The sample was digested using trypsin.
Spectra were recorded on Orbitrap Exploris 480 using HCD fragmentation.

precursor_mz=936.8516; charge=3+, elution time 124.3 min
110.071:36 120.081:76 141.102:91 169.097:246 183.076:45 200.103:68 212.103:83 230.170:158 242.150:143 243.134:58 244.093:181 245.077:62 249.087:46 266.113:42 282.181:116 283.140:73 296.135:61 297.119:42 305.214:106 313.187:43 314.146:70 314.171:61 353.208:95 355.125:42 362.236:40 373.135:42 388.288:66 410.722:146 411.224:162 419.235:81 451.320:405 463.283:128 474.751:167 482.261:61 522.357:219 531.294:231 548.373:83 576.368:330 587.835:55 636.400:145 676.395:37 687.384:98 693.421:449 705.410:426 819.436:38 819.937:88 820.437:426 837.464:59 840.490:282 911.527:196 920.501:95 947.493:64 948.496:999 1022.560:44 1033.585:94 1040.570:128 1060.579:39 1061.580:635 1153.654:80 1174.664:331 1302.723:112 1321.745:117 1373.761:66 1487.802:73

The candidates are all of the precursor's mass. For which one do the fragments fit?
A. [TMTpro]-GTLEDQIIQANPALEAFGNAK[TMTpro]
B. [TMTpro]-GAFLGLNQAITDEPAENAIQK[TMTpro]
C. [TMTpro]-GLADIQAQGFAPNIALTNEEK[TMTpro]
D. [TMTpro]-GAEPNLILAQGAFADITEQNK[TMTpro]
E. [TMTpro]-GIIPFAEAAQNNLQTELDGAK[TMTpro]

Answer: A

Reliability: secure
Annotated peaks:
| m/z | ion |
|---|---|
| 948.496 | b6 |
| 1061.580 | b7 |
| 693.421 | y4 |
| 705.410 | b4 |
| 820.437 | b5 |
| 451.320 | y1 |
| 1174.664 | b8 |
| 576.368 | b3 |
| 840.490 | y5 |
| 169.097 | int PA |
| 522.357 | y2 |
| 911.527 | y6 |
| 244.093 | int DQ |
| 411.224 | int PALE |
| 636.400 | y3 |
| 242.150 | int QI |
| 1040.570 | y7 |
| 463.283 | b2 |
| 1321.745 | y10 |
| 282.181 | int PAL |
| 1302.723 | b9 |
| 305.214 | intact tag |
| 920.501 | a6 |
| 1033.585 | a7 |
| 141.102 | int PA-CO |
| 212.103 | int NP |
| 548.373 | a3 |
| 1153.654 | y8 |
| 120.081 | immonium F |
| 283.140 | int ANP |
| 1487.802 | b11 |
| 314.146 | int QAN |
| 200.103 | int QA |
| 1373.761 | b10 |
| 245.077 | int ED |
| 314.171 | int ALE |
| 482.261 | int PALEA |
| 243.134 | int LE |
| 1022.560 | y7-H2O |
| 313.187 | int IQA |
| 373.135 | int EDQ |
| 355.125 | int EDQ-H2O |
| 362.236 | b1 |
| 676.395 | y4-NH3 |